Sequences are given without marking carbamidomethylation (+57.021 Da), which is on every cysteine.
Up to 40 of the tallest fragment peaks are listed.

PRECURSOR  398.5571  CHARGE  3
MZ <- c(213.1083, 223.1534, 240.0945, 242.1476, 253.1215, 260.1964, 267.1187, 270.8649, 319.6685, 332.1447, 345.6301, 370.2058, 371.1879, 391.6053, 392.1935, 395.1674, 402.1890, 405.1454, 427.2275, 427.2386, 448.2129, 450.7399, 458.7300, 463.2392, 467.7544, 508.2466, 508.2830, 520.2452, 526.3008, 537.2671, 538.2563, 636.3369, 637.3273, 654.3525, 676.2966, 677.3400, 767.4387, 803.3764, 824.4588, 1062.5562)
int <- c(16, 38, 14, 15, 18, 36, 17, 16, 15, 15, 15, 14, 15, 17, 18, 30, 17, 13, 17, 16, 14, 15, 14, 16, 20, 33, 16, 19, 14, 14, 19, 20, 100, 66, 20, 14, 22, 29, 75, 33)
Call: IQQGIQEHLK
Confidence: 0.99
Chemical formula: C52H88N16O16 | Calculated monoisotopic mass: 1192.6564 Da | Error: -5.8 ppm | Explained intensity: 57% | Bonds covered: 6 of 9 | Neutral mass: 1192.649 Da | Stretches of unproven order: I1-Q2, E7-H8, L9-K10
Interpreted peaks:
ion	m/z
b(2)	242.1476
y(2)	260.1964
b(3)	370.2058
internal-IQE	371.1879
internal-QEH	395.1674
b(4)	427.2275
b(8)-H2O 2+	458.7300
y(8)-H2O 2+	467.7544
internal-IQEH	508.2466
y(4)-H2O	508.2830
y(4)	526.3008
y(5)-H2O	636.3369
y(5)-NH3	637.3273
y(5)	654.3525
y(6)	767.4387
y(7)	824.4588
y(9)-H2O	1062.5562

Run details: Sample organism: Bos taurus. Recorded for this sample: strain: Holstein (donor dams); material: pooled embryos; setting: developed in vivo; time: blastocyst. Proteins were cut into peptides with trypsin. The data come from timsTOF Pro.